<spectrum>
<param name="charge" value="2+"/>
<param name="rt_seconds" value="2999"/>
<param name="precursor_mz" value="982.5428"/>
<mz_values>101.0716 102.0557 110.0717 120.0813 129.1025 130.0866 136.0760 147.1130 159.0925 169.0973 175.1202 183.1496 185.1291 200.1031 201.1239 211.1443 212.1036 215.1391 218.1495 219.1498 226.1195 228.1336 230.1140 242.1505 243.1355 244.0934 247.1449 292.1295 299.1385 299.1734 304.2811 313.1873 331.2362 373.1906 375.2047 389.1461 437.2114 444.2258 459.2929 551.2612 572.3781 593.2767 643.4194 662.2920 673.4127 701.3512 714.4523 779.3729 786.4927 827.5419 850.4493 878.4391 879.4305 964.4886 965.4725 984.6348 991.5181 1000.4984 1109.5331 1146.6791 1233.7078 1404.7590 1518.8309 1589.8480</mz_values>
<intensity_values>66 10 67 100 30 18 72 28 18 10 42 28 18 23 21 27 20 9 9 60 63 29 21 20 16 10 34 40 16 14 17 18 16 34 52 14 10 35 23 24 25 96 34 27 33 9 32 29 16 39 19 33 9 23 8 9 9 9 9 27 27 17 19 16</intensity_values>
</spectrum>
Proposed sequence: FVQANGNSYGVLAALQLAK
Conf.: 90%
Calculated mass: 1963.0527 Da
Precursor mass error: +9.3 ppm
Neutral mass: 1963.071 Da
Peaks accounted for: 101.07 [Q immonium]; 120.08 [F immonium]; 129.10 [y1-H2O]; 130.09 [y1-NH3]; 136.08 [Y immonium]; 147.11 [y1]; 201.12 [y2-NH3]; 218.15 [y2]; 219.15 [a2]; 247.14 [b2]; 299.17 [int VQA]; 313.19 [int ALQ]; 331.24 [y3]; 375.20 [b3]; 459.29 [y4]; 572.38 [y5]; 643.42 [y6]; 714.45 [y7]; 827.54 [y8]; 850.45 [y17-H2O²⁺]; 1146.68 [y11]; 1233.71 [y12]; 1404.76 [y14]; 1518.83 [y15]; 1589.85 [y16]

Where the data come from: Proteins were proteolysed with trypsin. MS/MS acquired on Q Exactive.